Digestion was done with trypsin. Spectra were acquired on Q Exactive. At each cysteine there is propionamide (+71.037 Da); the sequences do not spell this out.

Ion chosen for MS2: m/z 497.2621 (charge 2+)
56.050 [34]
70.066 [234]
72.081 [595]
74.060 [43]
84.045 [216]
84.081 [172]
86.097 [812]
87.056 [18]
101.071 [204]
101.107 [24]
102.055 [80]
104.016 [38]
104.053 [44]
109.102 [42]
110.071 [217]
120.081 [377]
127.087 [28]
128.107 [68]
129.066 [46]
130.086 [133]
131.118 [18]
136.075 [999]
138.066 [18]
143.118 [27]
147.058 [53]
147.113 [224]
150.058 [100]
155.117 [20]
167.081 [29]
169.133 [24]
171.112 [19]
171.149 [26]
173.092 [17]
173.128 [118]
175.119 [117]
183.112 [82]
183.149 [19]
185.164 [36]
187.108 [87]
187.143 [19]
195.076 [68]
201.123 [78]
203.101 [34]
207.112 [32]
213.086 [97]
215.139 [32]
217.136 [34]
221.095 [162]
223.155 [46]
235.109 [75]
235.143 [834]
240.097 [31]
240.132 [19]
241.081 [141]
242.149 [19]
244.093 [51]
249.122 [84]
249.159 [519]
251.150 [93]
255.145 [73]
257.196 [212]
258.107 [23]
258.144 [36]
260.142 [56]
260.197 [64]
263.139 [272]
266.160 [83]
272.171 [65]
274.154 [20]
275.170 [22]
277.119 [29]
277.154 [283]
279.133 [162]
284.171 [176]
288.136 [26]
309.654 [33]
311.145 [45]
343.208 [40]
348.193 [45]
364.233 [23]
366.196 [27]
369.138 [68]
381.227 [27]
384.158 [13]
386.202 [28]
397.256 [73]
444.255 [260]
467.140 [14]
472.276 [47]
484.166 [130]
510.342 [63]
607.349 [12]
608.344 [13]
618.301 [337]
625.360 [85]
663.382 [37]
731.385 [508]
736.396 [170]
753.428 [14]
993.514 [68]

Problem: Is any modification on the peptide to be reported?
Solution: No, none to report.

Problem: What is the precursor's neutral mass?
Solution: By the relation M = (m/z − 1.00728) × 2, M is 992.510 Da.

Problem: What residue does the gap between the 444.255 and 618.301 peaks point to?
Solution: Taking the difference yields 174.046, in agreement with cysteine (C) with propionamide, residue mass 174.046.

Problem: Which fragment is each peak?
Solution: 175.119 y1+, 272.171 y2+, 343.208 y3+, 444.255 y4+, 618.301 y5+, 309.654 y5++, 731.385 y6+, 366.196 y6++, 263.139 b2+, 255.145 y2-NH3+, 235.143 a2+, 993.514 parent+, 173.092 int(TA), 260.142 int(LC-CO), 288.136 int(LC), 70.066 immonium P, 72.081 immonium V, 74.060 immonium T, 86.097 immonium L/I, 136.075 immonium Y

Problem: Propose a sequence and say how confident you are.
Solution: {"YVLCTAPR": "high, 99%"}

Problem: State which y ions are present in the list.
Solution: y1, y2, y3, y4, y5 and y6.

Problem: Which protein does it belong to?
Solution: DNA replication licensing factor MCM3 (MCM3, P25205), residues 357 to 364.

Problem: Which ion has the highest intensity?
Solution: The annotation at m/z 136.075 is immonium Y, which stands for the immonium ion of tyrosine.